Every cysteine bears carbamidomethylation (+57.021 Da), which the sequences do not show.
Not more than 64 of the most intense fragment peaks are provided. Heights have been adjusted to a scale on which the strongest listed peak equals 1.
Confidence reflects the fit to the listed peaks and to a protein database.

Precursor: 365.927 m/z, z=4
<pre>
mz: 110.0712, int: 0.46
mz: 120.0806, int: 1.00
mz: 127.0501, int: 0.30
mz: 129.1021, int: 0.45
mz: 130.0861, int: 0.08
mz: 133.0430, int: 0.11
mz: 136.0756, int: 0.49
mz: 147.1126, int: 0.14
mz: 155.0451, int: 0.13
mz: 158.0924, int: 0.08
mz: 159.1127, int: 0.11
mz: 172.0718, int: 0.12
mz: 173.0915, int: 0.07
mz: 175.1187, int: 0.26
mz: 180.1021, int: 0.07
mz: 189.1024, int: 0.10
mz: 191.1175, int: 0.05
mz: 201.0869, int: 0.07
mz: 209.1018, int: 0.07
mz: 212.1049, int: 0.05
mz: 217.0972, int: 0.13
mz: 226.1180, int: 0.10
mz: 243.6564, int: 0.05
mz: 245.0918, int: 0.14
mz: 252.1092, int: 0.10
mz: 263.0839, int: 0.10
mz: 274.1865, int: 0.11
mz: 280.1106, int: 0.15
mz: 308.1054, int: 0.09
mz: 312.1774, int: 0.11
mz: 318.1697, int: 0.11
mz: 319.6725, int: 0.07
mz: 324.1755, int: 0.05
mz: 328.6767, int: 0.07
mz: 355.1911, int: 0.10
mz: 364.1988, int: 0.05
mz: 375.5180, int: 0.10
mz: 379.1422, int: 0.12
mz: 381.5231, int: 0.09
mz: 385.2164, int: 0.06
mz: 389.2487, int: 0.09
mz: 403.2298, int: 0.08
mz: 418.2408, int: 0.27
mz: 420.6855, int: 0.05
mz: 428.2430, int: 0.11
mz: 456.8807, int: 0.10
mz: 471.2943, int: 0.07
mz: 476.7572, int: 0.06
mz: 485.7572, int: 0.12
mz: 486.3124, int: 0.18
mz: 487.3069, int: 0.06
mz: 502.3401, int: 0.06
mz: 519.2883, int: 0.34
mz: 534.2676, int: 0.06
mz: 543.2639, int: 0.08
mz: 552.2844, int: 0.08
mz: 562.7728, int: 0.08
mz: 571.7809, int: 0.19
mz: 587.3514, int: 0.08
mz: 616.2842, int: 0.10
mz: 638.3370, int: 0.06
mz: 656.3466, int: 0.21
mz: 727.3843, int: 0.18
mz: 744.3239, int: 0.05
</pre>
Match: GNFGDDKAHTGSVR
Confidence: 99%
Modified residues: none
Molecular formula: C60H93N21O22
Theoretical neutral mass: 1459.6804 Da
Bond coverage: 10 of 13
From protein: WD repeat domain 36 (Wdr36, Q3TAQ9)
Protein positions: 478-491
Protein's organism: Mus musculus
What each peak is: y1 (175.12), y2 (274.19), y4 (418.24), y5 (519.29), y6 (656.35), y6^2 (328.68), y7 (727.38), y7^2 (364.20), y8^2 (428.24), y9^2 (485.76), y9^3 (324.18), y11^2 (571.78), y11^3 (381.52), b2 (172.07), y1-NH3 (158.09), y6-H2O (638.34), y6-H2O^2 (319.67), y7-H2O^2 (355.19), y10-H2O^2 (534.27), y11-H2O^2 (562.77), b2-NH3 (155.05), AH internal (209.10), imm(H) (110.07), imm(F) (120.08)

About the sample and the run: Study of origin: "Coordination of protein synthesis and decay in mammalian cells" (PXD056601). Source species: Mus musculus. Digestion protease: trypsin. Mass spectrometer Orbitrap Exploris 480, fragmentation HCD.